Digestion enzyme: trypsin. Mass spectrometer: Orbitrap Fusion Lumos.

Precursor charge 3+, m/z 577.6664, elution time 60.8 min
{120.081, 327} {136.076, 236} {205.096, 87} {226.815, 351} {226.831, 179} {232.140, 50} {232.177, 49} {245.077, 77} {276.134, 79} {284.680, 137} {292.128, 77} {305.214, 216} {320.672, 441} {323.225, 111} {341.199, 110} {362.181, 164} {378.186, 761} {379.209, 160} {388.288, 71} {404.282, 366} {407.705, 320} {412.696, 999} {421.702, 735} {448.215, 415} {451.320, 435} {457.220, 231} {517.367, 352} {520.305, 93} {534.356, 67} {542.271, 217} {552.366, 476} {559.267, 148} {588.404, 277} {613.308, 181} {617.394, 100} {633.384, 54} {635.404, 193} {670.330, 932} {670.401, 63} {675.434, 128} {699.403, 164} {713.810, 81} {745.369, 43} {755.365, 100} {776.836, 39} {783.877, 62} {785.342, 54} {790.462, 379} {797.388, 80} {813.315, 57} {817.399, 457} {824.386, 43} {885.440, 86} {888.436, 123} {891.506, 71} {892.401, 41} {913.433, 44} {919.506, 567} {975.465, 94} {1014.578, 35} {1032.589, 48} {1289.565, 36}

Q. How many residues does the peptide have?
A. It contains 10 residues.

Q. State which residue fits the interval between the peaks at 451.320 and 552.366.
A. Here the gap is 101.046, a match for threonine (T) with its residue mass of 101.048.

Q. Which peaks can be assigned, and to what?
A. 305.214 (whole tag), 341.199 (y3-H2O++), 404.282 (b1), 451.320 (y1), 517.367 (b2), 534.356 (y2-H2O), 552.366 (y2), 588.404 (b3), 635.404 (y3-CH4SO), 675.434 (b4), 699.403 (y3), 790.462 (b5), 891.506 (a6), 919.506 (b6), 1014.578 (b7-H2O), 1032.589 (b7)

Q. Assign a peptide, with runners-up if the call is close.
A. (tmtpro)-VIASDELM(ox)TK(tmtpro) - 0.99

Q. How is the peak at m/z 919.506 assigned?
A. m/z 919.506 is assigned as b6, that is, the first 6 residues (VIASDE), charge 1+.

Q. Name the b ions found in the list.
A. b1, b2, b3, b4, b5, b6 and b7.